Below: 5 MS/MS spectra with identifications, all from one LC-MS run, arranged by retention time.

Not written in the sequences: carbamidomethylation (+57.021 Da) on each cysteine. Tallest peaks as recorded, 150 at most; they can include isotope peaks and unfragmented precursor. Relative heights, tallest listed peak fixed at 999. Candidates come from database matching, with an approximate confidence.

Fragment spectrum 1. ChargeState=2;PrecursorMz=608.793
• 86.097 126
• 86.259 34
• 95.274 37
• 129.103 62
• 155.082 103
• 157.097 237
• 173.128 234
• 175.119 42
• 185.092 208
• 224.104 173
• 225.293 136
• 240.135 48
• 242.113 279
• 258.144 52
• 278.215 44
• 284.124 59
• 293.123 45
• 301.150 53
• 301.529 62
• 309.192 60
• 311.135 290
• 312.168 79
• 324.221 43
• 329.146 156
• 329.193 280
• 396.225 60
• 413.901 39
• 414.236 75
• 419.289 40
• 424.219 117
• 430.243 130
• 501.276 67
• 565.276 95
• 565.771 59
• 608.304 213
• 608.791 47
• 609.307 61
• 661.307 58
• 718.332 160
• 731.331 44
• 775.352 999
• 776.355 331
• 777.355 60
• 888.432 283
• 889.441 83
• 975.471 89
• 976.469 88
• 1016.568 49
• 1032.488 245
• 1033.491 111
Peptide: SPGSIGGCATPGR
Confidence in the match: high, 99%
Annotation: {"775.352": "y8", "776.355": "y8 isotope", "311.135": "b4-H2O", "888.432": "y9", "329.193": "y3", "242.113": "b3", "1032.488": "y11", "157.097": "a2", "185.092": "b2", "224.104": "b3-H2O", "718.332": "y7", "329.146": "b4", "430.243": "y4", "86.097": "Imm-L/I", "424.219": "b5-H2O", "1033.491": "y11 isotope", "155.082": "internal PG", "565.276": "y12^2+", "975.471": "y10", "976.469": "y10 isotope", "889.441": "y9 isotope", "312.168": "y3-NH3", "501.276": "y5", "777.355": "y8 2nd isotope", "661.307": "y6", "301.150": "a4", "258.144": "internal GSI", "240.135": "internal GSI-H2O", "608.791": "p^2+", "175.119": "y1"}

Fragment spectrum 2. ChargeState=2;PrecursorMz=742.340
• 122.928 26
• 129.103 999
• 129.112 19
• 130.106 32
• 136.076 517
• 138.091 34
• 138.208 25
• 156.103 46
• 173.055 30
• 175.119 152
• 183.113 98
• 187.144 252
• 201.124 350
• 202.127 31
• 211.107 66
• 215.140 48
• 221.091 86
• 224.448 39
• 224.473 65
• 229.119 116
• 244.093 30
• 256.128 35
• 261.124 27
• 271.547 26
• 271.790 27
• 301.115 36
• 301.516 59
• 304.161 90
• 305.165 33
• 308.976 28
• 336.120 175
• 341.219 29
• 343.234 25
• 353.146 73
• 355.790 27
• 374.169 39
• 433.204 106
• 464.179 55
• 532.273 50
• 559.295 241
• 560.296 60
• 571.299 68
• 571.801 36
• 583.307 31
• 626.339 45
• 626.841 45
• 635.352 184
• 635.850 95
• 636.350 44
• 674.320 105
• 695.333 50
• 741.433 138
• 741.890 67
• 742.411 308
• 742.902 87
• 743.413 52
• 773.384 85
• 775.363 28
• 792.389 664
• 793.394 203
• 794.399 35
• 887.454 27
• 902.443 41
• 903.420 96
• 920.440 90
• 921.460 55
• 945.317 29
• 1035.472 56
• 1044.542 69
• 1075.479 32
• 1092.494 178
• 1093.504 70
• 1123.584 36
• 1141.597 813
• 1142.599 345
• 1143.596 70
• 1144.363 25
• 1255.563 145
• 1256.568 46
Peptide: EVYGDQPYVEER
Confidence in the match: high, 99%
Annotation: {"792.389": "y6", "136.076": "Imm-Y", "201.124": "a2", "793.394": "y6 isotope", "1092.494": "y9", "336.120": "internal YGD", "175.119": "y1", "1255.563": "y10", "229.119": "b2", "433.204": "y3", "903.420": "y7-NH3", "920.440": "y7", "304.161": "y2", "221.091": "internal YG", "1093.504": "y9 isotope", "211.107": "b2-H2O", "1035.472": "y8", "464.179": "internal YGDQ", "532.273": "y4", "695.333": "y5", "1256.568": "y10 isotope", "902.443": "y7-H2O", "374.169": "b3-H2O", "301.115": "internal GDQ", "794.399": "y6 2nd isotope", "305.165": "y2 isotope", "202.127": "a2 isotope", "173.055": "internal GD", "244.093": "internal DQ", "775.363": "y6-NH3", "261.124": "internal PY"}
Likely interfering peptide: TIKPGTLVDGAAGQR [z=2] - b2 215.140, b3 343.234, y6 559.295, y7 674.320, y8 773.384, y11 1044.542, y12 1141.597

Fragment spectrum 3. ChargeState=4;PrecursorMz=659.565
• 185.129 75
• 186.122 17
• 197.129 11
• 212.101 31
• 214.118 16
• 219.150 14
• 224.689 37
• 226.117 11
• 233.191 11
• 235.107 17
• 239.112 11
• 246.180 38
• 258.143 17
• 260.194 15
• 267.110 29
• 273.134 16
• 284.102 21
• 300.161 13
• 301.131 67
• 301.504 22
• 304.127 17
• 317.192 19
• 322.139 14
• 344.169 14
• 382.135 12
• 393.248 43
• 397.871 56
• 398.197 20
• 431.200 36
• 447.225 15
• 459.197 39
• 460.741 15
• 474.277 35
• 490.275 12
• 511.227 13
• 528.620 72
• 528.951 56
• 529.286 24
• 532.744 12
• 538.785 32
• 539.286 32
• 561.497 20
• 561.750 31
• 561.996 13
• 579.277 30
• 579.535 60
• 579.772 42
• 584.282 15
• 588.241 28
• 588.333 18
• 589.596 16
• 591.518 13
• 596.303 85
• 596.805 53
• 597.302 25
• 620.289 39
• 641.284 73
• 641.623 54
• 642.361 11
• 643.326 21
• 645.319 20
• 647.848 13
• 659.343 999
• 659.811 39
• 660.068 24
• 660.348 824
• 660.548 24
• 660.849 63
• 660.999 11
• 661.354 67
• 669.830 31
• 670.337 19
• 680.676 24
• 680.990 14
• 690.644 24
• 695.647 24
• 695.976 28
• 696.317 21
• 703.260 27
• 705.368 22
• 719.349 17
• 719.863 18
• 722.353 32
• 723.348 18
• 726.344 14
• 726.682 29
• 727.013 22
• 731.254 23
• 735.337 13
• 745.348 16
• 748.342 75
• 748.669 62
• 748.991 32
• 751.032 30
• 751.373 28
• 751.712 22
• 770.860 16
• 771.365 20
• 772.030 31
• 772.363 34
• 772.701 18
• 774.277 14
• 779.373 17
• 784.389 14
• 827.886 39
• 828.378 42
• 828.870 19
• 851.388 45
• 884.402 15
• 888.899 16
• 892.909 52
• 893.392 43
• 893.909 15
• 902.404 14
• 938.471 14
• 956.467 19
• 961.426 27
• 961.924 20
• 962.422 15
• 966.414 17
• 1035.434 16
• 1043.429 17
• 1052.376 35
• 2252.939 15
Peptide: SAYHEDAYDDRGVIRGNAHDFVK
Confidence in the match: fairly high, 90%
Annotation: {"748.342": "b20^3+", "528.620": "y14^3+", "528.951": "y14^3+ isotope", "393.248": "y3", "459.197": "b4", "246.180": "y2", "431.200": "a4", "1052.376": "b9", "772.363": "y20^3+ isotope", "772.030": "y20^3+", "579.277": "y20^4+", "726.682": "y19^3+ isotope", "588.241": "b5", "703.260": "b6", "529.286": "y14^3+ 2nd isotope", "727.013": "y19^3+ 2nd isotope", "772.701": "y20^3+ 2nd isotope", "304.127": "b3-H2O", "322.139": "b3", "726.344": "y19^3+", "647.848": "y12-H2O^2+", "490.275": "y13^3+", "197.129": "y3^2+"}

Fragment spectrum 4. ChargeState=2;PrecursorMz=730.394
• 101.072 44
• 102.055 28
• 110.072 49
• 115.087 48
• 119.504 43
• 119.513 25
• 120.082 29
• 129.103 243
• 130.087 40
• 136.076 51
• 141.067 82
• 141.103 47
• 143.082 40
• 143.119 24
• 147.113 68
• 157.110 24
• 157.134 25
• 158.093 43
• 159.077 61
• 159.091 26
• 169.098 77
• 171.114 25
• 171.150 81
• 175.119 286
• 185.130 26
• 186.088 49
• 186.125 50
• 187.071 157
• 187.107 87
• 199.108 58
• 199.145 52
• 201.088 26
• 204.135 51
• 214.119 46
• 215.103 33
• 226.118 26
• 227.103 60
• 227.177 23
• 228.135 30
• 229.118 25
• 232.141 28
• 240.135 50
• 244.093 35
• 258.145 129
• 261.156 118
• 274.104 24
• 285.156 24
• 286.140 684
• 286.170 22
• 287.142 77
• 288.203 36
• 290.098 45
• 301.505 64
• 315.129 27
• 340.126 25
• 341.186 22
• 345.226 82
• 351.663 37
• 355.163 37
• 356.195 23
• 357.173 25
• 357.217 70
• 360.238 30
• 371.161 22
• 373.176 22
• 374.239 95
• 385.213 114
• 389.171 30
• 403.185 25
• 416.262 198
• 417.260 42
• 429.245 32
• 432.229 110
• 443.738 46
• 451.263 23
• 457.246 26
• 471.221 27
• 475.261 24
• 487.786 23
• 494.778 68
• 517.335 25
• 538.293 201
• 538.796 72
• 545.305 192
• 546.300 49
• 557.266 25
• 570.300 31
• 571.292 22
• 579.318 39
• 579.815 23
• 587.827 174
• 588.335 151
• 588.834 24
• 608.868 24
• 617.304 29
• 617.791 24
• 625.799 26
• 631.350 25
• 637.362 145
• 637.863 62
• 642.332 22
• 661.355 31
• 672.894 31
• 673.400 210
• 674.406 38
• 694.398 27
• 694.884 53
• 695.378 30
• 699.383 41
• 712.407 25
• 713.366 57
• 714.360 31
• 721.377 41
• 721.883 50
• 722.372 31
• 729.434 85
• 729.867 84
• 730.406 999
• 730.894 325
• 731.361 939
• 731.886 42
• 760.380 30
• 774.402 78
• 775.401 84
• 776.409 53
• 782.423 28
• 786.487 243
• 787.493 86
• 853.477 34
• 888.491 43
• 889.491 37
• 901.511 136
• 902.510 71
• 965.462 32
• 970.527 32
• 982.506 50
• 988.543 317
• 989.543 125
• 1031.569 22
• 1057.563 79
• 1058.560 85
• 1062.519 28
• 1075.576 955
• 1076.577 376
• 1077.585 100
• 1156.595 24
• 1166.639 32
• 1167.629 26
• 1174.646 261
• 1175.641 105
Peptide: ADVVSSDLKEAGLR
Confidence in the match: high, 99%
Annotation: {"1075.576": "y10", "286.140": "b3", "1076.577": "y10 isotope", "988.543": "y9", "175.119": "y1", "1174.646": "y11", "786.487": "y7", "673.400": "y6", "538.293": "y10^2+", "416.262": "y4", "545.305": "y5", "587.827": "y11^2+", "187.071": "b2", "637.362": "y12^2+", "901.511": "y8", "258.145": "a3", "989.543": "y9 isotope", "385.213": "b4", "1175.641": "y11 isotope", "1077.585": "y10 2nd isotope", "187.107": "internal VS", "787.493": "y7 isotope", "1058.560": "y10-H2O isotope", "345.226": "y3", "171.150": "internal VV-CO", "1057.563": "y10-H2O", "287.142": "b3 isotope", "169.098": "internal VS-H2O", "538.796": "y10^2+ isotope", "902.510": "y8 isotope", "494.778": "y9^2+", "637.863": "y12^2+ isotope", "159.077": "a2", "199.145": "internal VV", "721.883": "p-NH3^2+", "290.098": "internal SSD", "158.093": "y1-NH3", "579.318": "y11-NH3^2+", "674.406": "y6 isotope", "288.203": "y2", "215.103": "internal DV", "970.527": "y9-H2O", "389.171": "internal VSSD", "102.055": "Imm-E", "201.088": "internal EA", "171.114": "internal GL", "229.118": "internal DL", "403.185": "internal SSDL", "157.110": "y1-H2O", "143.119": "internal GL-CO", "579.815": "y11-NH3^2+ isotope", "451.263": "y8^2+"}

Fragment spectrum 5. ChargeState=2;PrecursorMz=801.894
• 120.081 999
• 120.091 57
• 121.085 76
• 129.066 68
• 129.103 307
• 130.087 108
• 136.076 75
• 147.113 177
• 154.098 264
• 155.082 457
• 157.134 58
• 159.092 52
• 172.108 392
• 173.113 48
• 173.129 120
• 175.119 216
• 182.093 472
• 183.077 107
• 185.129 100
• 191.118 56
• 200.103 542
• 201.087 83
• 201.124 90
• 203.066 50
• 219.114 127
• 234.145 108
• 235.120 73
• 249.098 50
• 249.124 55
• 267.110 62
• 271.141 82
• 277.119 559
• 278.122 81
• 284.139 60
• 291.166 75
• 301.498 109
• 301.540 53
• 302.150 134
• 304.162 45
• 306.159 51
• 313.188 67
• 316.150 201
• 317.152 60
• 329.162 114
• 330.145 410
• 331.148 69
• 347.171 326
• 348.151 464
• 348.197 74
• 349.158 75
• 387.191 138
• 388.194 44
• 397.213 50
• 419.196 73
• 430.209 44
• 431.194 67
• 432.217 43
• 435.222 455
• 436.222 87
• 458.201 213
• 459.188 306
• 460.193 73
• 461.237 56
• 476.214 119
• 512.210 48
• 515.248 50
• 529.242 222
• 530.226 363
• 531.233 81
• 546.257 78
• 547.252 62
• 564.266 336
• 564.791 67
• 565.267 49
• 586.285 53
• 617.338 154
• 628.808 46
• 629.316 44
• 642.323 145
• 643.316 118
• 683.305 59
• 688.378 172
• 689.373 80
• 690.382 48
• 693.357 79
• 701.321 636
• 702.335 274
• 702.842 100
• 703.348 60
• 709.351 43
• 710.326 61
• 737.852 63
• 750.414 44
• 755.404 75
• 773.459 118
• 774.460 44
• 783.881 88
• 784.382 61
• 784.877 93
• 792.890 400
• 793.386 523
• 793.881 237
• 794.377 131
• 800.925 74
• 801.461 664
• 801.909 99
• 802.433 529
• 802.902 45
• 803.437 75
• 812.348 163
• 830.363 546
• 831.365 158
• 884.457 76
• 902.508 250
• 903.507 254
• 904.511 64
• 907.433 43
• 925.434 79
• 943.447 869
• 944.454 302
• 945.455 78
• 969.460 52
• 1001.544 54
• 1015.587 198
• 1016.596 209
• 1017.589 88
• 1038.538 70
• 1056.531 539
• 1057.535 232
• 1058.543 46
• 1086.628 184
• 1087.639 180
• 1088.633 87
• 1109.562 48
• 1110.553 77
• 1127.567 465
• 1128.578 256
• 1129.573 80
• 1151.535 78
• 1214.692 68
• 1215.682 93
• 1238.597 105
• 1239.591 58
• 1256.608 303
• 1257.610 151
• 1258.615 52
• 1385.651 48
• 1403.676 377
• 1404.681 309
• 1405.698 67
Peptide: QAFEALLEHESGGSK
Confidence in the match: high, 99%
Annotation: {"120.081": "Imm-F", "943.447": "y9", "701.321": "y7", "277.119": "internal FE", "830.363": "y8", "200.103": "b2", "1056.531": "y10", "793.386": "p-NH3^2+", "182.093": "b2-H2O", "1127.567": "y11", "435.222": "y5", "330.145": "b3-NH3", "792.890": "p-H2O^2+", "172.108": "a2", "1403.676": "y13", "530.226": "b5-NH3", "564.266": "y6", "347.171": "b3", "1404.681": "y13 isotope", "129.103": "y1-H2O", "459.188": "b4-NH3", "1256.608": "y12", "944.454": "y9 isotope", "702.335": "y13^2+", "1128.578": "y11 isotope", "793.881": "p-NH3^2+ isotope", "1057.535": "y10 isotope", "529.242": "b5-H2O", "458.201": "b4-H2O", "147.113": "y1", "812.348": "y8-H2O", "831.365": "y8 isotope", "1257.610": "y12 isotope", "642.323": "b6-H2O", "794.377": "p-NH3^2+ 2nd isotope", "219.114": "internal AF", "476.214": "b4", "643.316": "b6-NH3", "329.162": "b3-H2O", "130.087": "y1-NH3", "234.145": "y2", "183.077": "b2-NH3", "1238.597": "y12-H2O", "185.129": "internal AL", "702.842": "y13^2+ isotope", "436.222": "y5 isotope", "201.087": "internal EA", "278.122": "internal FE isotope", "531.233": "b5-NH3 isotope", "1129.573": "y11 2nd isotope", "925.434": "y9-H2O", "546.257": "y6-H2O", "945.455": "y9 2nd isotope", "1151.535": "b10-NH3", "1110.553": "y11-NH3", "884.457": "b8-H2O", "121.085": "Imm-F isotope", "291.166": "y3", "755.404": "b7-H2O", "460.193": "b4-NH3 isotope", "419.196": "internal AFEA", "331.148": "b3-NH3 isotope", "737.852": "y14^2+", "547.252": "b5", "267.110": "internal EH", "703.348": "y13^2+ 2nd isotope", "683.305": "y7-H2O", "157.134": "internal AL-CO", "1239.591": "y12-H2O isotope", "191.118": "internal AF-CO", "461.237": "internal FEAL", "249.124": "internal FE-CO", "1258.615": "y12 2nd isotope", "249.098": "internal EH-H2O", "565.267": "y6 isotope", "1109.562": "y11-H2O", "173.113": "a2 isotope", "1385.651": "y13-H2O", "628.808": "y12^2+", "1058.543": "y10 2nd isotope"}

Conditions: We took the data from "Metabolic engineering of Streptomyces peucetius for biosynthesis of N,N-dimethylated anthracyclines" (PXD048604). The origin of the sample is Streptomyces peucetius subsp. caesius. Cleaved with trypsin. Instrument = Q Exactive HF; fragmentation = HCD.